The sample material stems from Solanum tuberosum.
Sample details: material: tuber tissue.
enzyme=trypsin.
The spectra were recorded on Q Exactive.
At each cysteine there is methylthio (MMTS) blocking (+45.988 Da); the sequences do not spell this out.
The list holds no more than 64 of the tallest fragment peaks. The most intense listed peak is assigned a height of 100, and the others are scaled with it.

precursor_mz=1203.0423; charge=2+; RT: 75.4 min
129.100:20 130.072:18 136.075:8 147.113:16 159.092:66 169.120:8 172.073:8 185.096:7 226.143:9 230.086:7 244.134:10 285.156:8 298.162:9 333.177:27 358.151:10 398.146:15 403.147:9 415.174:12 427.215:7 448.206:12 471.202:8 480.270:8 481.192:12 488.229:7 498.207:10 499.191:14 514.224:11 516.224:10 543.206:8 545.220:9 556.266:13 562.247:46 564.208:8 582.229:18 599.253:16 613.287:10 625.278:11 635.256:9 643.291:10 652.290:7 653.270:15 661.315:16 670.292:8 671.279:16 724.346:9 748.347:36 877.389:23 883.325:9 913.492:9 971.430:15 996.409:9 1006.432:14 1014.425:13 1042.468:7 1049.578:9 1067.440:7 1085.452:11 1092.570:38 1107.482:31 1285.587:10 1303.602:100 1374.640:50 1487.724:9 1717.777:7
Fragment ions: 1303.602 [y12], 159.092 [Imm-W], 1374.640 [y13], 562.247 [y5], 748.347 [y7], 1107.482 [y10], 333.177 [y3], 877.389 [y8], 671.279 [b7-NH3], 147.113 [y1], 599.253 [b6-H2O], 661.315 [y6], 398.146 [b4-NH3], 499.191 [b5-NH3], 1006.432 [y9], 1014.425 [b10-NH3], 556.266 [internal-PVTEE], 448.206 [y4], 415.174 [b4], 1085.452 [b11-NH3], 358.151 [b3], 643.291 [internal-PVTEES], 1285.587 [y12-H2O], 498.207 [b5-H2O], 516.224 [b5], 545.220 [y5-NH3], 403.147 [internal-TADD], 1487.724 [y14], 172.073 [b2], 670.292 [b7-H2O], 1717.777 [y16], 488.229 [a5], 427.215 [internal-PVTE]
Top hit: GNWGTTADDIAPVTEESVNDGEK
Certainty: very strong, 98%
Alternatives: none in contention
Mods: none | Molecular formula: C100H153N27O42 | Calculated mass: 2404.0666 Da | Mass error: +1.4 ppm | Share of listed intensity explained: 66% | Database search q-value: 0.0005 | Precursor neutral mass: 2404.070 Da